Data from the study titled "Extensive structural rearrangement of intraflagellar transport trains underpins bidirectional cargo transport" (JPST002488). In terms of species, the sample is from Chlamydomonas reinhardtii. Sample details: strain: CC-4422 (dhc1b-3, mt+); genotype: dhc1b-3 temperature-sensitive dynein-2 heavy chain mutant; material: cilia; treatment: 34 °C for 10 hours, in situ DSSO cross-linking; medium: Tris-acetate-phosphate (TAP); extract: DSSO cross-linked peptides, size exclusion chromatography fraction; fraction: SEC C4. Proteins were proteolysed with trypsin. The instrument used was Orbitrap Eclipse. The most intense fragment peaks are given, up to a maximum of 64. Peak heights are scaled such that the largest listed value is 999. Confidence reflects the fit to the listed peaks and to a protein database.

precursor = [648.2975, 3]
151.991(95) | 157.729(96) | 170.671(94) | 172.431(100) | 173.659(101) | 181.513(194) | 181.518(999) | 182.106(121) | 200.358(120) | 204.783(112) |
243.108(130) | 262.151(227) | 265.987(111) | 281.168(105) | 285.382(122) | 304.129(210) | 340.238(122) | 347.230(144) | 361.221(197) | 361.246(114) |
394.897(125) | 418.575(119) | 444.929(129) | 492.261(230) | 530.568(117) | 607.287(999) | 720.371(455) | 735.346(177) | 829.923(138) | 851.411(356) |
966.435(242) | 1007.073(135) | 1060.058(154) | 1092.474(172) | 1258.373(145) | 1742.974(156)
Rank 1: ASYQWVNQDMLDMVSR (confidence 99%)
Chemical formula: C83H127N23O27S2
Mass error: -0.3 ppm
Intensity explained: 46%
Neutral mass: 1941.871 Da
Order not fixed by the main ion series: A1-V6, N7-Q8, S15-R16
Ion assignments:
- int NQ, 243.108
- y2, 262.151
- b3-H2O, 304.129
- y3, 361.221
- y4, 492.261
- y5, 607.287
- y6, 720.371
- b6, 735.346
- y7, 851.411
- y8, 966.435
- b9, 1092.474